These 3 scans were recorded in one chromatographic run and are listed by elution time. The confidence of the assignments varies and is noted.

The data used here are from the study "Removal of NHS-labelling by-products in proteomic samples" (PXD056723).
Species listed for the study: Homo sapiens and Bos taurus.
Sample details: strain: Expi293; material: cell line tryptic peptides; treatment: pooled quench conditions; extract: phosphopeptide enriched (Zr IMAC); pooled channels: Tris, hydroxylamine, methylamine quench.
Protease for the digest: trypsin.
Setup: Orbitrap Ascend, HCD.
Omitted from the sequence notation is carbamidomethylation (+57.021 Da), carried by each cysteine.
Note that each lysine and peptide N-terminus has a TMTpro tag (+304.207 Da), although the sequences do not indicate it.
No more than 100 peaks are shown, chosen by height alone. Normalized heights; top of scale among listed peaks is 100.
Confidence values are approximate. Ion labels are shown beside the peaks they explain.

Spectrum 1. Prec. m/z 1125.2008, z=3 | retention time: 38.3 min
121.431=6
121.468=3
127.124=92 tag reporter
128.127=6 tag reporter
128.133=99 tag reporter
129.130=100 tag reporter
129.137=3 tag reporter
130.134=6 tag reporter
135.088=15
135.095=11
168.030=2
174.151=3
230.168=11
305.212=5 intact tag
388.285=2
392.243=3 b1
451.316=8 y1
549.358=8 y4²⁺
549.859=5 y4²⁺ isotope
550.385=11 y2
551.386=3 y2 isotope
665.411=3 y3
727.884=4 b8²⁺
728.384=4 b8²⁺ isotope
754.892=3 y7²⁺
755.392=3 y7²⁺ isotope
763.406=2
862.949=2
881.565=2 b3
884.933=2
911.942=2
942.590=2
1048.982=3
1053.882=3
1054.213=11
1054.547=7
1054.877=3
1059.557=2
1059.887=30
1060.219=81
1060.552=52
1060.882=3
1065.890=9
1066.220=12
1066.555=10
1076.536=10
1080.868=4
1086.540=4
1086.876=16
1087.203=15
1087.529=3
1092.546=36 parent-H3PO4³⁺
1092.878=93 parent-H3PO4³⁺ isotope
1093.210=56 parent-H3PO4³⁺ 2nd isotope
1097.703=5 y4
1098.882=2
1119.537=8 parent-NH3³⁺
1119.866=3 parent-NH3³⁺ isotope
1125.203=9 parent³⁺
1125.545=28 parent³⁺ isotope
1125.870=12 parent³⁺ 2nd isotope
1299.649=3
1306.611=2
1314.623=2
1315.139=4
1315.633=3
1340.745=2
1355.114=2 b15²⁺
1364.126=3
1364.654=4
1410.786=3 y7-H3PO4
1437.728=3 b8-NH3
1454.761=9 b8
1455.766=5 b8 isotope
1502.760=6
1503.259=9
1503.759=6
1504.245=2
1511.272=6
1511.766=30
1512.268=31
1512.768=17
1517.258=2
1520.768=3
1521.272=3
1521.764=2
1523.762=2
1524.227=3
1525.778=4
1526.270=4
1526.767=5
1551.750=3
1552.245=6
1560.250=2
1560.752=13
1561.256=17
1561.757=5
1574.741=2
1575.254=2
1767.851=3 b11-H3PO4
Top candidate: SGKNSQEDS(ph)EDS(ph)EDKDVK
Conf.: firm

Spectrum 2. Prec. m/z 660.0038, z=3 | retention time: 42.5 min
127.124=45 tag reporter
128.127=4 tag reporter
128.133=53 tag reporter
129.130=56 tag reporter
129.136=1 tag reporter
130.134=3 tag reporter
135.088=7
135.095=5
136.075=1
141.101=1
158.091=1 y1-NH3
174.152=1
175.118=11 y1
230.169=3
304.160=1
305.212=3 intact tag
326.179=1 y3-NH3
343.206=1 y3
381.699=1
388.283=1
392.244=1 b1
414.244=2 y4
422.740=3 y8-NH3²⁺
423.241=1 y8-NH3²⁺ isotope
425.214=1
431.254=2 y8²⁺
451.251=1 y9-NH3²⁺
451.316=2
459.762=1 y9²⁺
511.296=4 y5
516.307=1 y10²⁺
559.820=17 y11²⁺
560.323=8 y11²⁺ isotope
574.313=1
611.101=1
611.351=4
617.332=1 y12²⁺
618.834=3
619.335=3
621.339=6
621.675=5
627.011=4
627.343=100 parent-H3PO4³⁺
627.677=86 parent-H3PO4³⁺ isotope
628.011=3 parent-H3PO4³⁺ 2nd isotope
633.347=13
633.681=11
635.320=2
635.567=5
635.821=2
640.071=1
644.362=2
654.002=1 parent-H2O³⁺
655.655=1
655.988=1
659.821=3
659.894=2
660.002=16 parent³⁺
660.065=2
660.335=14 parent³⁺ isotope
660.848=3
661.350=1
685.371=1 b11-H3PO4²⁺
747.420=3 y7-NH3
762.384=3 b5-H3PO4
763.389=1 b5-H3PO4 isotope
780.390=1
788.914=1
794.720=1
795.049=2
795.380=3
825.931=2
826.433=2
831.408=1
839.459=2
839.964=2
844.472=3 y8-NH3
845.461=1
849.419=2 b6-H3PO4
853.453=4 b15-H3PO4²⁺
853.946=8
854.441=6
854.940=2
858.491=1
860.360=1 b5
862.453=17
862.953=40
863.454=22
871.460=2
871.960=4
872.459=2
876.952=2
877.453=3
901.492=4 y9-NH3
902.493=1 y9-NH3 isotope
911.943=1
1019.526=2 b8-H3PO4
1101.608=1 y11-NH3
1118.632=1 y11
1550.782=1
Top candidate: SVS(ph)SDSLGPPRPAPAR
Conf.: tentative
Alternatives: SVSS(ph)DSLGPPRPAPAR (tentative)

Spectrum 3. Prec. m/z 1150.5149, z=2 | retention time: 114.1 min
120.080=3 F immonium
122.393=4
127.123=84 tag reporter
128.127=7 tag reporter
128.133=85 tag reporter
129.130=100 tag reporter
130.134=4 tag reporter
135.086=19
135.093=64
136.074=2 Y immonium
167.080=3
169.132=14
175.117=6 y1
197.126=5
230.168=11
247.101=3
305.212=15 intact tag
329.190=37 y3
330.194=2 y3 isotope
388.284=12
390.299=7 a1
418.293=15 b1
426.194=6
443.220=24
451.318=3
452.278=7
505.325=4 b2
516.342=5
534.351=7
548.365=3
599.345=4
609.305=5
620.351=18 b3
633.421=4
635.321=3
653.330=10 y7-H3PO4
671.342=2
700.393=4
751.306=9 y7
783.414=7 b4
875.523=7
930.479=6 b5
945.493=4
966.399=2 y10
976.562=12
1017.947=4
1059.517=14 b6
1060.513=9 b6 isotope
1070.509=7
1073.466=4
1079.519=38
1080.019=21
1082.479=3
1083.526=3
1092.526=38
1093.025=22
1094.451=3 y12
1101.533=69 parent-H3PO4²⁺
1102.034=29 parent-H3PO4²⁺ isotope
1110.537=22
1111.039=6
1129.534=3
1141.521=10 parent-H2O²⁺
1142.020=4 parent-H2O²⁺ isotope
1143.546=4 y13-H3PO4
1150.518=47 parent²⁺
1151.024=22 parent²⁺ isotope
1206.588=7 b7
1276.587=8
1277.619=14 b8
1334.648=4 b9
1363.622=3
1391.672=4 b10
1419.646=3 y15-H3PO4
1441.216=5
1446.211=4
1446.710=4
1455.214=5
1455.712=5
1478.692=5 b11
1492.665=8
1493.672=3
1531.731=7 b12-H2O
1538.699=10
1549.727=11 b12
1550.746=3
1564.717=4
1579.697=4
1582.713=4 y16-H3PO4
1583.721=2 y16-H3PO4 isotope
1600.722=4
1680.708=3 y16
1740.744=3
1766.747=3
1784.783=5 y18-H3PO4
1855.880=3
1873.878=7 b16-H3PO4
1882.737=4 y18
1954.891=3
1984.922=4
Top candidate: ISDYFEFAGGSAPGTS(ph)PGR
Conf.: good